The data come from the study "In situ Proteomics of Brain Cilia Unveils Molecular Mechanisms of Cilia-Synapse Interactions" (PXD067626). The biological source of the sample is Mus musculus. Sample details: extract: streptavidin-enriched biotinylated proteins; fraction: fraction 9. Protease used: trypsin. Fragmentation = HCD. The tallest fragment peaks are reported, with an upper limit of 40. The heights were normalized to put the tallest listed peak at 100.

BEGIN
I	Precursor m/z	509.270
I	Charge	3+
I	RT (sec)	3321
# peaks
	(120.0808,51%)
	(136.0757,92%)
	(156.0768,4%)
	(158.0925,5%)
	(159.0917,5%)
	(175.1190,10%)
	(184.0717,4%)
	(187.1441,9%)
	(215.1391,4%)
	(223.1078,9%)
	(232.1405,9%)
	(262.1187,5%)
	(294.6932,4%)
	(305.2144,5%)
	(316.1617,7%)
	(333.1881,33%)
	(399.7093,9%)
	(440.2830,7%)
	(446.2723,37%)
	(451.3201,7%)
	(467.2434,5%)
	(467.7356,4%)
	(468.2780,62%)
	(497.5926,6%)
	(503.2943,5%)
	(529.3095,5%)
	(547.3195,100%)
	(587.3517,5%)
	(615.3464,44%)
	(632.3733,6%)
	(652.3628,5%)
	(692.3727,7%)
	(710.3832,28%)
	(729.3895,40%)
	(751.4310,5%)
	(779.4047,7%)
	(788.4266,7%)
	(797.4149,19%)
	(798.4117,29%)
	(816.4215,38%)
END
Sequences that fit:
- (tmtpro)-YFNSYTLTGR [0.99]
Explained intensity: 90%
Bonds covered: 9 of 9
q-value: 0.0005
Protein's organism: Mus musculus
Neutral mass: 1524.788 Da
Order not shown by the fragments: none
Ion assignments:
120.0808 immonium F
136.0757 immonium Y
158.0925 y1-NH3
175.1190 y1
187.1441 int. TL-CO
215.1391 int. TL
232.1405 y2
262.1187 int. FN
305.2144 tag ion
316.1617 y3-NH3
333.1881 y3
440.2830 a1
446.2723 y4
468.2780 b1
529.3095 y5-H2O
547.3195 y5
587.3517 a2
615.3464 b2
692.3727 y6-H2O
710.3832 y6
729.3895 b3
779.4047 y7-H2O
788.4266 a4
797.4149 y7
798.4117 b4-H2O
816.4215 b4